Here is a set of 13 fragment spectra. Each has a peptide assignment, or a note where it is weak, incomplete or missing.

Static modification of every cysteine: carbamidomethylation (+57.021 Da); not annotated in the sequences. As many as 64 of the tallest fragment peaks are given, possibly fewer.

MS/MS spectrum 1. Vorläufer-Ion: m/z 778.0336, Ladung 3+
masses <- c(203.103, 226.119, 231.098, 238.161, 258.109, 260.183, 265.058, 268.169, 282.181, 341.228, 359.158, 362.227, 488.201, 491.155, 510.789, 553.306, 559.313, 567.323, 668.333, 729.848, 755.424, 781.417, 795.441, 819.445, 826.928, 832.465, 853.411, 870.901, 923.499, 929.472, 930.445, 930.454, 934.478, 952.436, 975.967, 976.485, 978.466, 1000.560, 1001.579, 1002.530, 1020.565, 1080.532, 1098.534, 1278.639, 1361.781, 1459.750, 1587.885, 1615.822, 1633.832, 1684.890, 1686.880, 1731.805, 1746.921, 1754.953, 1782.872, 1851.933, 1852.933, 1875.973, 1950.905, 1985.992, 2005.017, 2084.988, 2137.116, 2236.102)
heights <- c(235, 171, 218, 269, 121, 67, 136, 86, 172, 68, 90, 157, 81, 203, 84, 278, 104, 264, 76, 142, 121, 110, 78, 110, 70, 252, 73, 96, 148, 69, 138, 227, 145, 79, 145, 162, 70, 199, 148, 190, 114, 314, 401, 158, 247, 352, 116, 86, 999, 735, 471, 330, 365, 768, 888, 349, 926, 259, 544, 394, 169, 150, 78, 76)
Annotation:
  238.16 y2 +GR[+6.0201]
  553.31 y5 +SLD
  668.33 y6 +D
  781.42 y7 +L
  1080.53 y10 +PSD
  1731.81 y15
  231.10 b2 +TE
  359.16 b3 +Q
  488.20 b4 +E
  1633.83 y15-98
  1746.92 y16-98
  1875.97 y17-98
  978.47 y17-18^2+
  2084.99 y18-17
  203.10 a2
Peptide matches:
1. TEQELPR[+6.0201]PQS[+79.9663]PSDLDSLDGR[+6.0201] 90%
Mods: a heavy SILAC label on R7, phosphorylation on S10 and a heavy SILAC label on R20
Formula: C80[13C]12H151N28O40P
Precursor error: +0.3 ppm
Explained intensity: 26%
Order taken from the database: T1-E2, P6-S10, P11-D13, S16-D18, G19-R20

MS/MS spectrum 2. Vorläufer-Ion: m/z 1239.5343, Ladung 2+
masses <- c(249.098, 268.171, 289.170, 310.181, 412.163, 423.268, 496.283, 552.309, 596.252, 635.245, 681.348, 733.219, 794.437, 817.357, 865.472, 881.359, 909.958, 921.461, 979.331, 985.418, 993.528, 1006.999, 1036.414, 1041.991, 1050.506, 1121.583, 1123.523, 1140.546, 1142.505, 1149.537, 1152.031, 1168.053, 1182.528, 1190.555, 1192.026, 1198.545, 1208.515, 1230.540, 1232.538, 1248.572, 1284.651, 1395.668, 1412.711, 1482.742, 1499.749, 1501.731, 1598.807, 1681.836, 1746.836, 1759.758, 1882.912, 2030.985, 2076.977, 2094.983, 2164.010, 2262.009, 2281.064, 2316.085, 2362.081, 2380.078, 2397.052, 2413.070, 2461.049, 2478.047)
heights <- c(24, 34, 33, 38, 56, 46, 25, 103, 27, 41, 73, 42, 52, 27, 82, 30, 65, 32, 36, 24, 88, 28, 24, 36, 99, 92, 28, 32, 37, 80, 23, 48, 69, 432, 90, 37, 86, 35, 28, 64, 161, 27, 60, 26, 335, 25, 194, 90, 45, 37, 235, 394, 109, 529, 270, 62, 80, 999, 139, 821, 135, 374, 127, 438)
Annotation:
  310.18 y2 +ER[+6.0201]
  423.27 y3 +I
  552.31 y4 +E
  681.35 y5 +E
  794.44 y6 +L
  865.47 y7 +A
  993.53 y8 +Q
  1121.58 y9 +Q
  1284.65 y10 +Y
  1412.71 y11 +Q
  1499.75 y12 +S
  1598.81 y13 +V
  1882.91 y15 +HM[+15.9949]
  2094.98 y17 +PD
  733.22 b6
  979.33 b8 +M[+15.9949]V
  1395.67 y11-17
  2030.99 y17-64
  2076.98 y17-18
  2164.01 y18-18
  635.25 b6-98
  881.36 b8-98
  1190.56 precursor-98^2+
  1230.54 precursor-18^2+
  2478.05 precursor
  596.25 internal PDHM[+15.9949]V
Peptide matches:
1. S[+79.9663]ESPDHM[+15.9949]VSQYQQALEEIER[+6.0201] 80%
2. SES[+79.9663]PDHM[+15.9949]VSQYQQALEEIER[+6.0201] 20%

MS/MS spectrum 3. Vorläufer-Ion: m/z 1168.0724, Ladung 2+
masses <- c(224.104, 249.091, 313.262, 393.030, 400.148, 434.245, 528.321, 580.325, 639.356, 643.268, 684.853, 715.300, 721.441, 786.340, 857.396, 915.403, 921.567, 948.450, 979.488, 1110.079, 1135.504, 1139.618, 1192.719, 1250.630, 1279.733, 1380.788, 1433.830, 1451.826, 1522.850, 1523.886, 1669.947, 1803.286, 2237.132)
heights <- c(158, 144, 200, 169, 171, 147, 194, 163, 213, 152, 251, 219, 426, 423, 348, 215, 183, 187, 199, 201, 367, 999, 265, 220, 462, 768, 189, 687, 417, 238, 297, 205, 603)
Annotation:
  721.44 y6
  921.57 y8 +TV
  1192.72 y11 +GTL
  1279.73 y12 +S
  1380.79 y13 +T
  1451.83 y14 +A
  1522.85 y15 +A
  1669.95 y16 +F
  1433.83 y14-18
  715.30 b8-98
  786.34 b9-98
  857.40 b10-98
Peptide matches:
1. APS[+79.9663]AGSDFAATSGTLTVTNLLEK[+4.0251] 65%
2. APSAGS[+79.9663]DFAATSGTLTVTNLLEK[+4.0251] 25%

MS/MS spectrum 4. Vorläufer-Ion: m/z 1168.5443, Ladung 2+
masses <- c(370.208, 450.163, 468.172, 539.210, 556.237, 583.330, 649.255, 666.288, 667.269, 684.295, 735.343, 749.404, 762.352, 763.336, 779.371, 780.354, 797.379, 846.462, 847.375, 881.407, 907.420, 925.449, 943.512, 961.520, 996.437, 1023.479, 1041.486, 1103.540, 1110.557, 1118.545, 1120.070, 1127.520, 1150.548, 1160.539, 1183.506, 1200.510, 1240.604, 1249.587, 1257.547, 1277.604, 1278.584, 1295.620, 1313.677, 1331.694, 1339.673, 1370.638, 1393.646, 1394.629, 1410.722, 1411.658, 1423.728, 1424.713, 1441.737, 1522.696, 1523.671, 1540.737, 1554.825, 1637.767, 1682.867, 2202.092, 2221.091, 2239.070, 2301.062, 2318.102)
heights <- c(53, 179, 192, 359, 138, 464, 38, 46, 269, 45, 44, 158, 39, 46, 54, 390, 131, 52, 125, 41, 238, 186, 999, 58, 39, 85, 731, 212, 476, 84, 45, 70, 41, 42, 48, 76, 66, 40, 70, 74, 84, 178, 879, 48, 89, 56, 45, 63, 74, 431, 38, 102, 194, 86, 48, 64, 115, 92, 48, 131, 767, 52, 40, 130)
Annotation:
  583.33 y5
  847.38 y7 +PS[+79.9663]
  1041.49 y9 +PP
  1411.66 y12 +PLC
  556.24 b6
  684.30 b7 +Q
  797.38 b8 +I
  925.45 b9 +Q
  1295.62 b12 +PLC
  749.40 y7-98
  846.46 y8-98
  943.51 y9-98
  1023.48 y9-18
  1103.54 y10-98
  1183.51 y10-18
  1313.68 y12-98
  1393.65 y12-18
  1394.63 y12-17
  1441.74 y13-98
  1522.70 y13-17
  1554.83 y14-98
  1682.87 y15-98
  468.17 b5-17
  539.21 b6-17
  666.29 b7-18
  667.27 b7-17
  779.37 b8-18
  780.35 b8-17
  907.42 b9-18
  1118.55 b11-17
  1277.60 b12-18
  1278.58 b12-17
  370.21 internal QIQ
Peptide matches:
1. QPDSGAQIQPLCPPPS[+79.9663]PGTFR[+6.0201] 90%
Mods: phosphorylation on S16 and a heavy SILAC label on R21
Formula: C92[13C]6H153N28O34PS
Precursor error: -1.0 ppm
Explained intensity: 70%
Order taken from the database: Q1-A6, P10-C12, P15-S16, P17-R21

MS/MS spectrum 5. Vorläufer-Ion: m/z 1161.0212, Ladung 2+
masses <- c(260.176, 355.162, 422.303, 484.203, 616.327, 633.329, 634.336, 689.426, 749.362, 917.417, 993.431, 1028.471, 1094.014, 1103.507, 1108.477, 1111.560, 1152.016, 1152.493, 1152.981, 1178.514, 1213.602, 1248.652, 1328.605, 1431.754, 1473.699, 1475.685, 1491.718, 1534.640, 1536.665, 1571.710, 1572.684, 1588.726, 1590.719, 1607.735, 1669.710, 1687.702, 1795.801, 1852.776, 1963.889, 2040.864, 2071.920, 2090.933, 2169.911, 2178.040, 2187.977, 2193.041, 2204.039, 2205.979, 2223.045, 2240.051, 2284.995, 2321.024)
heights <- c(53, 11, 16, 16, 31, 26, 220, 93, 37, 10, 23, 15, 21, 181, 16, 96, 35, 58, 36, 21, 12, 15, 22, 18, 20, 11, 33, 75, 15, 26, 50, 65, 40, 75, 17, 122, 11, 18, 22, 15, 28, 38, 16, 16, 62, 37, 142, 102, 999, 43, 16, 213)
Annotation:
  634.34 y5
  749.36 y6 +D
  993.43 y8 +ED
  1534.64 y13
  422.30 b3 +R[+6.0201]PR[+6.0201]
  1328.61 b11
  1572.68 b13 +ED
  1687.70 b14 +D
  616.33 y5-18
  1963.89 y17-98
  689.43 b6-98
  1152.02 precursor-18^2+
  2321.02 precursor
  355.16 internal PEQ
  484.20 internal PEQE
Peptide matches:
1. R[+6.0201]PR[+6.0201]PST[+79.9663]PAEEDEDDPEQEK[+4.0251] 65%
2. R[+6.0201]PR[+6.0201]PS[+79.9663]TPAEEDEDDPEQEK[+4.0251] 20%

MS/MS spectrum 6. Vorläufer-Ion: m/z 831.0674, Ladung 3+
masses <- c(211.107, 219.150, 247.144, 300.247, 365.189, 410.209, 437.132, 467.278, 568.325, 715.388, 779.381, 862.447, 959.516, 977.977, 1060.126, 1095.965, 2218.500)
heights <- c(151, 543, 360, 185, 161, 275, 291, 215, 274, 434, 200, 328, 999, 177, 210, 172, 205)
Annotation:
  467.28 y4
  568.33 y5 +T
  715.39 y6 +F
  862.45 y7 +F
  959.52 y8 +P
  779.38 y14^2+
  247.14 b2 +FV
  410.21 b3 +Y
  219.15 a2
Peptide matches:
1. FVYFLPS[+79.9663]PVNSSNPFFTSQTK[+4.0251] 55%
2. FVYFLPSPVNS[+79.9663]SNPFFTSQTK[+4.0251] 15%
3. FVYFLPSPVNSS[+79.9663]NPFFTSQTK[+4.0251] 15%

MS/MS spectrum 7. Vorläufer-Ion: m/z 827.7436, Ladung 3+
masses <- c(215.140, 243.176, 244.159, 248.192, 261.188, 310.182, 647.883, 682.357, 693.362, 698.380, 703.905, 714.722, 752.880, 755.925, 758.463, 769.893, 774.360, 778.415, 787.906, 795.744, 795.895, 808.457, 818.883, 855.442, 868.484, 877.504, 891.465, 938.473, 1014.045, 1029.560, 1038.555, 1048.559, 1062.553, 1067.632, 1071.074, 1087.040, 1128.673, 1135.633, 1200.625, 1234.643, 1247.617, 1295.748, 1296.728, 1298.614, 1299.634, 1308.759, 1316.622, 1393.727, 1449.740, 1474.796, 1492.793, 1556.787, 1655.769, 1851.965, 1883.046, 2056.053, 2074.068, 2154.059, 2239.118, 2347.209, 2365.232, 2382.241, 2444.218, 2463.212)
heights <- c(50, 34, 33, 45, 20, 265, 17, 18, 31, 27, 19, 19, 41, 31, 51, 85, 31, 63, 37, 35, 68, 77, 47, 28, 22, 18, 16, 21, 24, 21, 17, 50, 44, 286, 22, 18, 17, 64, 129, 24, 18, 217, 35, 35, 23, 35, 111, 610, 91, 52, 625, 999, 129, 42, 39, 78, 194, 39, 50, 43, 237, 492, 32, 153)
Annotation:
  310.18 y2 +ER[+6.0201]
  808.46 y7
  1067.63 y9 +PR[+6.0201]
  1234.64 y10 +S[+79.9663]
  855.44 y14^2+
  1851.97 y16 +AA
  2239.12 y20
  1247.62 b12
  755.93 y13-98^2+
  877.50 y16-98^2+
  1883.05 y17-98
  1014.05 y19-98^2+
  1071.07 y20-98^2+
  1316.62 b13-98
  1655.77 b15-18
  2074.07 b20-98
  2154.06 b20-18
  215.14 a2
Peptide matches:
1. ELNGSEAATPR[+6.0201]DS[+79.9663]PR[+6.0201]PGK[+4.0251]PDER[+6.0201] 90%
Mods: a heavy SILAC label on R11, phosphorylation on S13, a heavy SILAC label on R15, a SILAC label on K18 and a heavy SILAC label on R22
Formula: C79[13C]18H156[2H]4N33O40P
Precursor error: -0.1 ppm
Explained intensity: 23%
Order taken from the database: E1-L2, N3-E6, T9-D12, P14-R15, P16-D20, E21-R22

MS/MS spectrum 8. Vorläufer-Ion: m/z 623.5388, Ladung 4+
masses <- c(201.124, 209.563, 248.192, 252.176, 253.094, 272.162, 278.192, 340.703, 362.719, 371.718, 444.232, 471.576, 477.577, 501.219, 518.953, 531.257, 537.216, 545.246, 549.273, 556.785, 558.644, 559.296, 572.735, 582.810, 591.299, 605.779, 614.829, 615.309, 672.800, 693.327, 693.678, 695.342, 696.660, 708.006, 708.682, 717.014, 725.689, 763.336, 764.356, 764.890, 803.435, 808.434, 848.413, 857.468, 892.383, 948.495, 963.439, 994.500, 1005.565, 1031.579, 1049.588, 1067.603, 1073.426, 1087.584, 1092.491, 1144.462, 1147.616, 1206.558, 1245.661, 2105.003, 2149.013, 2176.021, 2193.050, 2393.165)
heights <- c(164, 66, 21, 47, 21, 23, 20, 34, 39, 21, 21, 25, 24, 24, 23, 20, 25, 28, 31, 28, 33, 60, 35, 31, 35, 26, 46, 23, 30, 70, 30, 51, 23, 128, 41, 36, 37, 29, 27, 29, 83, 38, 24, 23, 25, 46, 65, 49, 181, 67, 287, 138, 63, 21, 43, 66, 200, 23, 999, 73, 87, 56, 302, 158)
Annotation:
  278.19 y2 +PR[+6.0201]
  764.36 y19^3+
  201.12 b2 +SL
  272.16 b3 +A
  848.41 b8
  963.44 b9 +D
  1092.49 b10 +E
  672.80 b12^2+ +HD
  892.38 b16^2+
  362.72 y6-98^2+
  1049.59 y9-98
  582.81 y10-98^2+
  2193.05 y19-98
Peptide matches:
1. SLAPDR[+6.0201]SDDEHDPLDNTS[+79.9663]R[+6.0201]PR[+6.0201] 65%
2. SLAPDR[+6.0201]SDDEHDPLDNT[+79.9663]SR[+6.0201]PR[+6.0201] 35%

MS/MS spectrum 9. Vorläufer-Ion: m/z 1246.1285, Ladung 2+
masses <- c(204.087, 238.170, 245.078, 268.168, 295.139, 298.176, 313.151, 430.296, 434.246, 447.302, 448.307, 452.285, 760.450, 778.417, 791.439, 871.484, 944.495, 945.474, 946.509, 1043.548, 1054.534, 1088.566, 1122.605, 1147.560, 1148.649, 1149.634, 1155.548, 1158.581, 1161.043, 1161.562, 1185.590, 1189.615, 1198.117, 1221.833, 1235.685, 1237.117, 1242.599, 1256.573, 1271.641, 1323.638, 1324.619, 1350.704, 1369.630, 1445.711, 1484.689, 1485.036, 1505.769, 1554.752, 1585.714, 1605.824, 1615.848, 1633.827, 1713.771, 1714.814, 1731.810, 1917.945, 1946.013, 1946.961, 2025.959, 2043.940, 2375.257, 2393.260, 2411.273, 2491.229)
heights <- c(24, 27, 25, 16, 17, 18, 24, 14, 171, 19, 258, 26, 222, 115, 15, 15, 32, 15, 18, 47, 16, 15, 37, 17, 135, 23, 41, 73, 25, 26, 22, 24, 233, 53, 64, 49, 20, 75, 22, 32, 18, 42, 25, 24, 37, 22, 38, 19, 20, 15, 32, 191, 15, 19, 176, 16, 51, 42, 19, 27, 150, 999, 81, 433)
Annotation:
  238.17 y2 +SK[+4.0251]
  448.31 y4 +PL
  760.45 y7 +PSQ
  1122.61 y10 +SFQ
  1235.69 y11 +L
  1350.70 y12 +D
  778.42 b8
  1256.57 b12
  1369.63 b13 +L
  1731.81 b16 +SFQ
  2043.94 b19 +PSQ
  430.30 y4-18
  871.48 y8-17
  1615.85 y15-98
  946.51 y18-98^2+
  1054.53 y20-98^2+
  268.17 b3-18
  944.50 b10-98
  1043.55 b11-98
  1158.58 b12-98
  1505.77 b15-98
  1585.71 b15-18
  1633.83 b16-98
  1713.77 b16-18
  2025.96 b19-18
  1237.12 precursor-18^2+
  295.14 internal QPS-18
  298.18 internal PLS
  313.15 internal QPS
Peptide matches:
1. VVSSEGGR[+6.0201]PS[+79.9663]VDLSFQPSQPLSK[+4.0251] 98%
Mods: a heavy SILAC label on R8, phosphorylation on S10 and a SILAC label on K23
Formula: C98[13C]6H166[2H]4N29O39P
Precursor error: +1.0 ppm
Explained intensity: 37%
Order taken from the database: V1-R8, P9-V11, S14-Q16, P17-Q19, P20-L21, S22-K23

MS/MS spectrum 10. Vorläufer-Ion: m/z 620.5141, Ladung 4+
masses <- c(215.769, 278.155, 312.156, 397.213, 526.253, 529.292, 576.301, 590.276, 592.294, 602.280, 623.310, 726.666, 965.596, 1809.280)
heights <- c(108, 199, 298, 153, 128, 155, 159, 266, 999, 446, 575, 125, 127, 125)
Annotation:
  397.21 y3 +SER[+6.0201]
  526.25 y4 +E
  623.31 y5 +P
  312.16 y5^2+
Peptide matches:
1. ELDR[+6.0201]EDK[+4.0251]ASDDEMMT[+79.9663]PESER[+6.0201] 35%
2. ELDR[+6.0201]EDK[+4.0251]AS[+79.9663]DDEMMTPESER[+6.0201] 25%

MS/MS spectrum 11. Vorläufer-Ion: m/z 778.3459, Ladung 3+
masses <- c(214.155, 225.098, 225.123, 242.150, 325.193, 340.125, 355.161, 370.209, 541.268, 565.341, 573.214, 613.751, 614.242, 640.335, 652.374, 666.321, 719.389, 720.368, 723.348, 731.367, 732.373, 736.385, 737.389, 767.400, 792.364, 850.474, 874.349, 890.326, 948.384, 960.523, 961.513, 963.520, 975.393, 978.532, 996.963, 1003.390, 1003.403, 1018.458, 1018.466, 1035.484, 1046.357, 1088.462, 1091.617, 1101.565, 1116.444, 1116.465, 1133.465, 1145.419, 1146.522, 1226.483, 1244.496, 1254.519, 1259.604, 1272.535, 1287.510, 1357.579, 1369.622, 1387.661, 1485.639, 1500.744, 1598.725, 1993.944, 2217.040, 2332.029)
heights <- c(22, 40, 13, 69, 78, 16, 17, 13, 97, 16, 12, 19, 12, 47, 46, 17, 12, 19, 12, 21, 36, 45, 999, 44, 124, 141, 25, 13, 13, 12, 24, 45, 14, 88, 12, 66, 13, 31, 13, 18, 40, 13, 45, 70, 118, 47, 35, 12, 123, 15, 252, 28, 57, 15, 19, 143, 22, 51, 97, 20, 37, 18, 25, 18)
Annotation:
  565.34 y5
  652.37 y6 +S
  767.40 y7 +D
  963.52 y9 +PV
  225.10 b2 +SH
  340.13 b3 +D
  874.35 b7
  1003.39 b8 +E
  1116.47 b9 +L
  1272.54 b11-98
  975.39 a8
Peptide matches:
1. SHDFYSHELSS[+79.9663]PVDSPSSLR[+6.0201] 75%
2. SHDFYSHELS[+79.9663]SPVDSPSSLR[+6.0201] 15%

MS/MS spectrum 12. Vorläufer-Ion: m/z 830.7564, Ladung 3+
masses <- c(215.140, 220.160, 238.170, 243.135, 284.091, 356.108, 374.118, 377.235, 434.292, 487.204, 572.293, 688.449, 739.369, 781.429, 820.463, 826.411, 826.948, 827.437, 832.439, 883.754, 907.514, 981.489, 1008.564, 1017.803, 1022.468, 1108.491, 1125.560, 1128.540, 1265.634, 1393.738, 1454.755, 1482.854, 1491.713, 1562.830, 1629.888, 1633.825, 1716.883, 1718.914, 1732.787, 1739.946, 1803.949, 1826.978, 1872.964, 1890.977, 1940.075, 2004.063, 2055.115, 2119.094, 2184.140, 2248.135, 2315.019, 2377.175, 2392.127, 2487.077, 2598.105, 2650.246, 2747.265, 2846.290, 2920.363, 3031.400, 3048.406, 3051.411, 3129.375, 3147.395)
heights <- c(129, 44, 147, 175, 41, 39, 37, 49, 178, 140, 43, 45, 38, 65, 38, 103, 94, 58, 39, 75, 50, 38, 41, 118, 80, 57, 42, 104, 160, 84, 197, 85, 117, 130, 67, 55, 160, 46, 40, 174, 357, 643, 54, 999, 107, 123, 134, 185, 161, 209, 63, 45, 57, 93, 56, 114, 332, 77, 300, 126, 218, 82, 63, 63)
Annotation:
  688.45 y6
  1482.85 y14
  1629.89 y15 +M[+15.9949]
  1803.95 y17 +SS
  1890.98 y18 +S
  2004.06 y19 +I
  2119.09 y20 +D
  2248.14 y21 +E
  2377.18 y22 +E
  243.14 b2 +LE
  487.20 b4 +ED
  1739.95 y17-64
  1826.98 y18-64
  1872.96 y18-18
  1940.08 y19-64
  2184.14 y21-64
  215.14 a2
  356.11 internal EED-18
  374.12 internal EED
Peptide matches:
1. LEEDISSSM[+15.9949]TNSTAASR[+6.0201]PPVTLR[+6.0201] 90%
Mods: oxidation on M9, a heavy SILAC label on R17 and a heavy SILAC label on R23
Formula: C89[13C]12H172N30O40S
Precursor error: +0.1 ppm
Explained intensity: 47%
Order taken from the database: T10-R17, P18-R23

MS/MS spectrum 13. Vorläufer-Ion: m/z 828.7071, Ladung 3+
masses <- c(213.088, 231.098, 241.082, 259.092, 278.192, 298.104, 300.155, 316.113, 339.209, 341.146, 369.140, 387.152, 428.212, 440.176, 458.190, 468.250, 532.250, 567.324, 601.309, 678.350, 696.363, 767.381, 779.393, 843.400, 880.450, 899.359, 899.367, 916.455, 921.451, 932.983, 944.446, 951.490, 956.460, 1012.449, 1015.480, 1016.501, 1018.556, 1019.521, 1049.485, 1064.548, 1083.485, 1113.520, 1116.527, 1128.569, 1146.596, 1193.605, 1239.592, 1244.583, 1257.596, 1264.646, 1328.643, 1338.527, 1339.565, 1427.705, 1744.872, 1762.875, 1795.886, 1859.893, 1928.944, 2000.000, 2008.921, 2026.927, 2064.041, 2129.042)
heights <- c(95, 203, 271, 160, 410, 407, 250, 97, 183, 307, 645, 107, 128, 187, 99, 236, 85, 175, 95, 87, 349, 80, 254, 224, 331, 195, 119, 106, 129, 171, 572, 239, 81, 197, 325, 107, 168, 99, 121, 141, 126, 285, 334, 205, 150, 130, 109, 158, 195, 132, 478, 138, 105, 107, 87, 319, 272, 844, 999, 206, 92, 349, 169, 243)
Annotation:
  339.21 y3 +SAR[+6.0201]
  468.25 y4 +E
  567.32 y5 +V
  696.36 y6 +E
  843.40 y7 +M[+15.9949]
  944.45 y8 +T
  1015.48 y9 +A
  1128.57 y10 +L
  1257.60 y11 +E
  1328.64 y12 +A
  1427.71 y13 +V
  1762.88 y16 +PTH
  2026.93 y18 +PS[+79.9663]
  1049.49 y19^2+ +A
  1113.52 y21^2+ +GA
  259.09 b2 +EE
  316.11 b3 +G
  387.15 b4 +A
  458.19 b5 +A
  678.35 y6-18
  880.45 y8-64
  951.49 y9-64
  1193.61 y11-64
  1239.59 y11-18
  1264.65 y12-64
  1744.87 y16-18
  916.46 y17-98^2+
  1928.94 y18-98
  2008.92 y18-18
  2000.00 y19-98
  241.08 b2-18
  298.10 b3-18
  369.14 b4-18
  440.18 b5-18
  1338.53 b13-18
  231.10 a2
  300.16 internal VAE
Peptide matches:
1. EEGAAPS[+79.9663]PTHVAELATM[+15.9949]EVESAR[+6.0201] 90%
2. EEGAAPSPT[+79.9663]HVAELATM[+15.9949]EVESAR[+6.0201] 10%
Mods: phosphorylation on S7, oxidation on M17 and a heavy SILAC label on R23
Formula: C93[13C]6H161N28O42PS
Precursor error: +0.5 ppm
Explained intensity: 64%
Order taken from the database: P6-S7, P8-H10, S21-R23

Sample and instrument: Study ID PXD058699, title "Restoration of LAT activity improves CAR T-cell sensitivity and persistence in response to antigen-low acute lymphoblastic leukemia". Organism(s): Homo sapiens. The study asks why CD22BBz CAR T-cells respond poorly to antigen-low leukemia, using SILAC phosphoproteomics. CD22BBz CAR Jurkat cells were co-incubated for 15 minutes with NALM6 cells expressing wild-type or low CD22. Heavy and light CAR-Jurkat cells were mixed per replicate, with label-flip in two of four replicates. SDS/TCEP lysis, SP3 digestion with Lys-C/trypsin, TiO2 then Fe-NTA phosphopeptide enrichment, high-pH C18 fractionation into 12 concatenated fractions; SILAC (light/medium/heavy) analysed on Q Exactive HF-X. Digest: trypsin. Mass spectrometer used: Q Exactive HF-X. These are deconvoluted peaks, so an ion of higher charge, the precursor included, can appear at its 1+ m/z.